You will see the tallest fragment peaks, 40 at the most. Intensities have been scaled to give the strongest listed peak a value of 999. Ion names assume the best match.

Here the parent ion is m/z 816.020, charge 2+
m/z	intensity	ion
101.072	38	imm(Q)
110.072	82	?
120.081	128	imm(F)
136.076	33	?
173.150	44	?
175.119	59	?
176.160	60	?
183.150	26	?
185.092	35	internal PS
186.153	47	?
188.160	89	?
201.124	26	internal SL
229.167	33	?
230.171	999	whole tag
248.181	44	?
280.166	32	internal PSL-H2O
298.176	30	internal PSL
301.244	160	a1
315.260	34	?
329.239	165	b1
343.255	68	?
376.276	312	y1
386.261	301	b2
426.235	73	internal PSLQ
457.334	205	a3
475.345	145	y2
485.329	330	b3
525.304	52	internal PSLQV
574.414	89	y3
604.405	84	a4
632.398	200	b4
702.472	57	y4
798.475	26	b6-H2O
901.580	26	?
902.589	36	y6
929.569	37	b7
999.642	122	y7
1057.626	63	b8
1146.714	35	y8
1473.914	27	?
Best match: [TMT6plex]-VGVFPSLQVVK[TMT6plex] (99%)
Theoretical neutral mass: 1630.0224 Da
Matched intensity: 85%
Bond coverage: 9 of 10
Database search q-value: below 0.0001

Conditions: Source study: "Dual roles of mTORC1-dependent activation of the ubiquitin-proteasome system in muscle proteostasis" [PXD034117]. The sample was sourced from Mus musculus. Gastrocnemius or tibialis anterior lysed in SDC, trypsin digested, TMT 10-plex labeled, high-pH fractionated into 12 fractions; nanoLC (EASY-nLC 1000, C18, 90 min gradient) on Q Exactive HF, HCD. Sample details: material: skeletal muscle. The peptides result from digestion with trypsin. The instrument in this experiment was Q Exactive HF.